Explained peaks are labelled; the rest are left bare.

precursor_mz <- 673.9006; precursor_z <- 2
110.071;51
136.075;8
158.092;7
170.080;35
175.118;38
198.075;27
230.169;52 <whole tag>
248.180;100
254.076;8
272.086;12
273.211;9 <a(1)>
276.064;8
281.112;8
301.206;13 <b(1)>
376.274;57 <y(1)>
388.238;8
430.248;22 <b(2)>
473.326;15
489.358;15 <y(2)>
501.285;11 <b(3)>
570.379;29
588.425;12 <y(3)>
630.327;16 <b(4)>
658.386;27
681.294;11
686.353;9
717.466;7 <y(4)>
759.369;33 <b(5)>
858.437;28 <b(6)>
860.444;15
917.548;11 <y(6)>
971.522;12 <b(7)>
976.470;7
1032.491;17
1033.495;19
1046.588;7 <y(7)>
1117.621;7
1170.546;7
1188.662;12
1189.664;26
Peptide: [TMT6plex]-AEAEEVLK[TMT6plex], 99%
PTMs: a TMT 6/10/11-plex tag on the N-terminus and a TMT 6/10/11-plex tag on K8
Formula: C54[13C]8H105N11[15N]2O19
Error: +0.6 ppm
Share of listed intensity explained: 37%
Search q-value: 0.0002
From protein: Uncharacterized protein (CHLRE_12g486650v5, A0A2K3D2F4)
Location: 1271-1278
Species: Chlamydomonas reinhardtii
Neutral mass: 1345.787 Da

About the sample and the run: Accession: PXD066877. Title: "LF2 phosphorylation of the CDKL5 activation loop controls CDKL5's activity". The sample under study is from Chlamydomonas reinhardtii. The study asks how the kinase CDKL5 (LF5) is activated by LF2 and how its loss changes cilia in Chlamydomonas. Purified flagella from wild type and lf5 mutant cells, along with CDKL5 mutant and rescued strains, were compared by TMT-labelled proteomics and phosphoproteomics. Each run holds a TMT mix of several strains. Digestion enzyme: trypsin. MS2 fragmentation method: HCD.